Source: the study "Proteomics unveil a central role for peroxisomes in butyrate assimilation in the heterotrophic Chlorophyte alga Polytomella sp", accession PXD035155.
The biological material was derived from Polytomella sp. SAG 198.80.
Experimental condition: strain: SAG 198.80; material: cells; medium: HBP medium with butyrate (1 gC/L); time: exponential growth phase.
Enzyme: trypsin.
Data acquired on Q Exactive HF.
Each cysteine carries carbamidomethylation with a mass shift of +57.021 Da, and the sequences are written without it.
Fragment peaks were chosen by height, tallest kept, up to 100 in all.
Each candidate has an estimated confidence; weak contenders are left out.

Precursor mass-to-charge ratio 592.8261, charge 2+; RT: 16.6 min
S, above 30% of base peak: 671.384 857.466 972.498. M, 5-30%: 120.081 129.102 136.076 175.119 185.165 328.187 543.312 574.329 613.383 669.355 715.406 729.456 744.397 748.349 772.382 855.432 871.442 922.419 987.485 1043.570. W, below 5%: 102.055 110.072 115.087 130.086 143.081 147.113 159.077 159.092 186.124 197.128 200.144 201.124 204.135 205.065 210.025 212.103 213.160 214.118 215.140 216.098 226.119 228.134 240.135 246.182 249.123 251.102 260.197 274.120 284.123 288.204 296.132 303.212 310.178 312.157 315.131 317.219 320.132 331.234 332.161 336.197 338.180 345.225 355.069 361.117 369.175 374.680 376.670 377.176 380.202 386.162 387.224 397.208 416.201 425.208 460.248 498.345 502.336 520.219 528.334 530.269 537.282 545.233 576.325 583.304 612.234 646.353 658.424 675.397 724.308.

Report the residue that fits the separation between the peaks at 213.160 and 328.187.
Gap: 115.027 | Match: aspartate (D) | Residue mass: 115.027

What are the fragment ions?
175.119 y1 +R
303.212 y2 +K
574.329 y5 +AAE
671.384 y6 +P
336.197 y6^2
857.466 y7 +W
972.498 y8 +D
213.160 b2 +LV
328.187 b3 +D
310.178 b3-18
185.165 a2
115.087 internal AA-28
143.081 internal AA
240.135 internal PAA
369.175 internal PAAE
102.055 immonium E
159.092 immonium W

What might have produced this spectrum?
LVDWPAAEKR [very high, 99%]

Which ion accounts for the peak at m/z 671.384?
The signal at m/z 671.384 is annotated y6: the last 6 residues (PAAEKR), charge 1+.

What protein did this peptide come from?
superoxide dismutase (PPAR00522_LOCUS19972, A0A7S0VK88, Polytomella parva), residues 260 to 269.